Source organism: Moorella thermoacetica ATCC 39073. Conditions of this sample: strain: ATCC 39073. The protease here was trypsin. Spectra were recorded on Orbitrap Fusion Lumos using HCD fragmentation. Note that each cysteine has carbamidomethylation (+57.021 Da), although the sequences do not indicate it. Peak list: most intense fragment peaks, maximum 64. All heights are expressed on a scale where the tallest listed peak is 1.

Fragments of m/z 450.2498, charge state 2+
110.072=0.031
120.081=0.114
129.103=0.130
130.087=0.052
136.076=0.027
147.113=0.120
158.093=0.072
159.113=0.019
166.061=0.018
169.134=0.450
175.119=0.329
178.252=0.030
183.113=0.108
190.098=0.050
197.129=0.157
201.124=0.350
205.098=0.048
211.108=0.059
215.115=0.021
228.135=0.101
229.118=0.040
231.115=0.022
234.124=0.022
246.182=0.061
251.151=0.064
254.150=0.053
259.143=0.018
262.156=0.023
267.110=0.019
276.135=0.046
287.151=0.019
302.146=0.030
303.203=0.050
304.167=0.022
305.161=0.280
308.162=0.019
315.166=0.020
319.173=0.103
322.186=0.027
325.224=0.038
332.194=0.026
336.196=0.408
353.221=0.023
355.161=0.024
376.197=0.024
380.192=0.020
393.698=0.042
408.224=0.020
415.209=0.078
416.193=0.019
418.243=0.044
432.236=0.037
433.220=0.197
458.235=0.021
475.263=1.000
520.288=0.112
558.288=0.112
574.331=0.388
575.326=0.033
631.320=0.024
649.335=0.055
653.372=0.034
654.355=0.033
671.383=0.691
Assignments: {"175.12": "y1 +R", "319.17": "y3 +SG", "418.24": "y4 +V", "475.26": "y5 +G", "574.33": "y6 +V", "671.38": "y7 +P", "336.20": "y7++", "229.12": "b2 +EV", "158.09": "y1-NH3", "215.12": "y2-NH3", "302.15": "y3-NH3", "458.24": "y5-NH3", "653.37": "y7-H2O", "654.36": "y7-NH3", "211.11": "b2-H2O", "308.16": "b3-H2O", "201.12": "a2", "169.13": "int VP-CO", "197.13": "int VP", "254.15": "int PVG", "353.22": "int VPVG"}
Plausible peptides:
1. EVPVGVSGR: 99%
PTMs: none
Monoisotopic mass: 898.4872 Da
Mass error: -2.4 ppm
Intensity explained: 64%
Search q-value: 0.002
Precursor neutral mass: 898.485 Da
Cleavage: one end was not made by the enzyme
Order not fixed by the main ion series: E1-V2, S7-G8